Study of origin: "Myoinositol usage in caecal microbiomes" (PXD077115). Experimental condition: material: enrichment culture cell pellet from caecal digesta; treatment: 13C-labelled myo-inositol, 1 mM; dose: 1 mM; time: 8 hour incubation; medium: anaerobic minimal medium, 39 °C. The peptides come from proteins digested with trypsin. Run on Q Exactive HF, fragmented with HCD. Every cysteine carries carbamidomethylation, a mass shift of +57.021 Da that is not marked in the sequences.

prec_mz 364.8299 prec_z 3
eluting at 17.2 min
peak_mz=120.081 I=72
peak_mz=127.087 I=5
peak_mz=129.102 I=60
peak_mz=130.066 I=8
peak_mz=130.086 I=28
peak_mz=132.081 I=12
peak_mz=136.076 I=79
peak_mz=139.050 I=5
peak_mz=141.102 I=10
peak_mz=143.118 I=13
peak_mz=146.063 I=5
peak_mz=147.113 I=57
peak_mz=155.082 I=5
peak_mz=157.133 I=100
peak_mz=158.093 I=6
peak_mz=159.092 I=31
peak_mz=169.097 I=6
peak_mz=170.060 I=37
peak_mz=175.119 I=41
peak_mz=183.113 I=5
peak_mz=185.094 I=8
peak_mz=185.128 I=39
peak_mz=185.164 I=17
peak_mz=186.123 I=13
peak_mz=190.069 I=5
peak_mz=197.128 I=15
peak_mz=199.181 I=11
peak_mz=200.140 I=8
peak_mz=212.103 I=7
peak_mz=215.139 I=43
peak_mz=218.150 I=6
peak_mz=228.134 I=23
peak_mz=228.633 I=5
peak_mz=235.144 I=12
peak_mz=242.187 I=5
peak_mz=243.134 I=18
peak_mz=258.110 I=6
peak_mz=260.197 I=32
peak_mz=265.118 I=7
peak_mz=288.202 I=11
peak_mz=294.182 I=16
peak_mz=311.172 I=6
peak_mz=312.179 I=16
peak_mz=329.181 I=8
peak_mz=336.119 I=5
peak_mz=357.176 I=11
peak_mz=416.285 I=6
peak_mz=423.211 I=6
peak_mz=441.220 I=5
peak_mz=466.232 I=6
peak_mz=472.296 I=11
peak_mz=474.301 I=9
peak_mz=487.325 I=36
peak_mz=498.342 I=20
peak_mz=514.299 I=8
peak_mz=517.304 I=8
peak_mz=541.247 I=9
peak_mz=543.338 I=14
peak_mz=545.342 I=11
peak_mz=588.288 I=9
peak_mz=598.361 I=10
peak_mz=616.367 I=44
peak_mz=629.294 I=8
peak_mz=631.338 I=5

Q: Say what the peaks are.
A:
175.119,y1 +R
312.179,y2 +H
441.220,y3 +E
588.288,y4 +F
158.093,y1-NH3
423.211,y3-H2O
185.094,a2
120.081,imm(F)
136.076,imm(Y)

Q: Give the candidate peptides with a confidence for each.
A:
1. DPEYFEHR - 0.95

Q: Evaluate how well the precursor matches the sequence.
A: By calculation the m/z is 364.8297, which means an error of +0.6 ppm.

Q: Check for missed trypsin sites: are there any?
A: None were missed.

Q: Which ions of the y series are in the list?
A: y1, y2, y3 and y4.